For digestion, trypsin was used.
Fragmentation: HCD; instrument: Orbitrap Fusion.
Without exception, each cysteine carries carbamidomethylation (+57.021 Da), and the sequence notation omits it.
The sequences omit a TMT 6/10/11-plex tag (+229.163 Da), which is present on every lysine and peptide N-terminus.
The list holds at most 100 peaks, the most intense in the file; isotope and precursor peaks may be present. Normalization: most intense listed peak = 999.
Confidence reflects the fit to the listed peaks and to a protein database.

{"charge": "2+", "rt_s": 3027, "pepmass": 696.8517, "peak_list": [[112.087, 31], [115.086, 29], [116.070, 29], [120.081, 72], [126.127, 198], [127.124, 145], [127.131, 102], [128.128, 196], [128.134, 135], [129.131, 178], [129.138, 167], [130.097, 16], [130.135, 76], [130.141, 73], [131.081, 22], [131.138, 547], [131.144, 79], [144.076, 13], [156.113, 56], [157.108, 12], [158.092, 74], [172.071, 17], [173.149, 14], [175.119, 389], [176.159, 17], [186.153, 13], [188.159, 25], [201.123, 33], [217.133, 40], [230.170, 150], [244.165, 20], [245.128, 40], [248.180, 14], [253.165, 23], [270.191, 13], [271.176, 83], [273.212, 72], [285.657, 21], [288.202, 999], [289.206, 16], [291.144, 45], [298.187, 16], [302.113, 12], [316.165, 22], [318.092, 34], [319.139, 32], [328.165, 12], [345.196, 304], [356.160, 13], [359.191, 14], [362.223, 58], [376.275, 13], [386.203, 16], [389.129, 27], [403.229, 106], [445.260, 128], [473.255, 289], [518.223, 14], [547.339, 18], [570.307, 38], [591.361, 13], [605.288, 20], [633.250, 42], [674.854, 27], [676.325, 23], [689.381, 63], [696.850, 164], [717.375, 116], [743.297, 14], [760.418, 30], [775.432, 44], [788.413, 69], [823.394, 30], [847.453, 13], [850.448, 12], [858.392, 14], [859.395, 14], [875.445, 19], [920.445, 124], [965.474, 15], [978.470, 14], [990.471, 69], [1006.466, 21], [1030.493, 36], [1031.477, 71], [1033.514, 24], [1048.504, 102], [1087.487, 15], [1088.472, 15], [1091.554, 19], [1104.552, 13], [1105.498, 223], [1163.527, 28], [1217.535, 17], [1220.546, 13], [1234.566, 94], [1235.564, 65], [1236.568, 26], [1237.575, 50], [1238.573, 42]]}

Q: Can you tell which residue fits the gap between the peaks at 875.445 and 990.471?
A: A difference of 115.026 is observed; it matches aspartate (D), residue mass 115.027.

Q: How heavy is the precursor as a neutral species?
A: Neutral mass: 1391.689 Da; formula: (m/z − 1.00728) × 2.

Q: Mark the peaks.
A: {"112.087": "imm(R-NH3)", "120.081": "imm(F)", "126.127": "reporter", "127.124": "reporter", "127.131": "reporter", "128.128": "reporter", "128.134": "reporter", "129.131": "reporter", "129.138": "reporter", "130.135": "reporter", "130.141": "reporter", "131.138": "reporter", "131.144": "reporter", "157.108": "y1-H2O", "158.092": "y1-NH3", "175.119": "y1", "217.133": "int. PF-CO", "230.170": "cleaved tag", "245.128": "int. PF", "270.191": "y2-H2O", "271.176": "y2-NH3", "288.202": "y2", "289.206": "y2 isotope", "316.165": "int. PFA", "318.092": "int. SDD", "345.196": "b1", "386.203": "y3-NH3", "389.129": "int. ASDD", "403.229": "y3", "445.260": "a2", "473.255": "b2", "518.223": "int. PFASD", "570.307": "b3", "605.288": "y5", "633.250": "int. PFASDD", "676.325": "y6", "689.381": "a4", "696.850": "parent++", "717.375": "b4", "760.418": "a5", "788.413": "b5", "823.394": "y7", "847.453": "a6", "875.445": "b6", "920.445": "y8", "990.471": "b7", "1030.493": "y9-H2O", "1031.477": "y9-NH3", "1048.504": "y9", "1087.487": "b8-H2O", "1088.472": "b8-NH3", "1105.498": "b8"}

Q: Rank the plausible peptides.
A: DQPFASDDIR (prob. 99%)

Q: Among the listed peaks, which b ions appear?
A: b1, b2, b3, b4, b5, b6, b7 and b8.

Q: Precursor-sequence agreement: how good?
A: From the calculated m/z, 696.8515, an error of +0.3 ppm follows.